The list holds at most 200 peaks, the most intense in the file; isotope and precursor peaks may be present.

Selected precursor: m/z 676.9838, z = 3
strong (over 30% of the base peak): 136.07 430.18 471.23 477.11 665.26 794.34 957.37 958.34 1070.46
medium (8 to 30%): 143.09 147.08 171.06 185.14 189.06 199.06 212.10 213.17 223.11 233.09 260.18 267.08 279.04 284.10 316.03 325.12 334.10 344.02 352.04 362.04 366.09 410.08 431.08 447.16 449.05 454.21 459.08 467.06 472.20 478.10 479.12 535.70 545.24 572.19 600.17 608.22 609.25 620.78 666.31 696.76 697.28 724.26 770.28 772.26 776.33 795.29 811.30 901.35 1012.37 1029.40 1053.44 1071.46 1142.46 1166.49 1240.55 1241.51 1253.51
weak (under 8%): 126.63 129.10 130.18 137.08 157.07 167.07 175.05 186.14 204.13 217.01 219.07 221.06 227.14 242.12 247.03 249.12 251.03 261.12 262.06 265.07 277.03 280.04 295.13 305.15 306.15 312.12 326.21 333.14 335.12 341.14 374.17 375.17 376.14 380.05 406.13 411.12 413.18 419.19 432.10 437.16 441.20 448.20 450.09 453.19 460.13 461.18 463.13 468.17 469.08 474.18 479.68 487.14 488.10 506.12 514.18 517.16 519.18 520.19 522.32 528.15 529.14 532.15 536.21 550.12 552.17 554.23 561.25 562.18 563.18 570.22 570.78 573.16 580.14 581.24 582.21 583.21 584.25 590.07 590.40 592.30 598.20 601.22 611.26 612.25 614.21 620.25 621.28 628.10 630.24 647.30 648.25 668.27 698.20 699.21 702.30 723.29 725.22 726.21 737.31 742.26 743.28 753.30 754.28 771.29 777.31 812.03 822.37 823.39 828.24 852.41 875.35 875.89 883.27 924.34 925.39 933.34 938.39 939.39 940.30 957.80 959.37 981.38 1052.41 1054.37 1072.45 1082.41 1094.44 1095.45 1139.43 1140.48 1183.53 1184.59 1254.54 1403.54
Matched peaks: 136.07 imm Y | 147.08 y1 | 189.06 a2 | 199.06 b2-H2O | 217.01 b2 | 260.18 y2 | 352.04 a3 | 362.04 b3-H2O | 374.17 y3 | 380.05 b3 | 454.21 y4-NH3 | 467.06 a4 | 471.23 y4 | 472.20 y4 13C | 477.11 b4-H2O | 478.10 b4-H2O 13C | 535.70 y9^2 | 608.22 y5 | 620.78 y11^2 | 665.26 y6 | 666.31 y6 13C | 776.33 y7-H2O | 794.34 y7 | 795.29 y7 13C | 957.37 y8 | 1053.44 y9-NH3 | 1070.46 y9 | 1071.46 y9 13C | 1166.49 y10-NH3 | 1183.53 y10 | 1240.55 y11 | 1241.51 y11 13C
Suggested sequence: ESYDMYGIIYEGHPNLK (prob. 99%)
PTMs: none | Calculated monoisotopic mass: 2027.9299 Da | Precursor error: -0.2 ppm | Intensity explained: 40% | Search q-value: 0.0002 | From protein: NAD(P)H-quinone oxidoreductase subunit J (ndhJ, Q10YT5) | Position in protein: 122-138 | Measured neutral mass: 2027.930 Da | Residues whose order the peaks leave open: E1-S2, D4-Y6

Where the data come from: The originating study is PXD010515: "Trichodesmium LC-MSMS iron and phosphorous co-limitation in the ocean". The sample under study is from Trichodesmium erythraeum IMS101. Recorded for this sample: strain: IMS101. For digestion, trypsin was used. What were the spectra measured on? Orbitrap Fusion. Fragment tolerance: 0.5 m/z.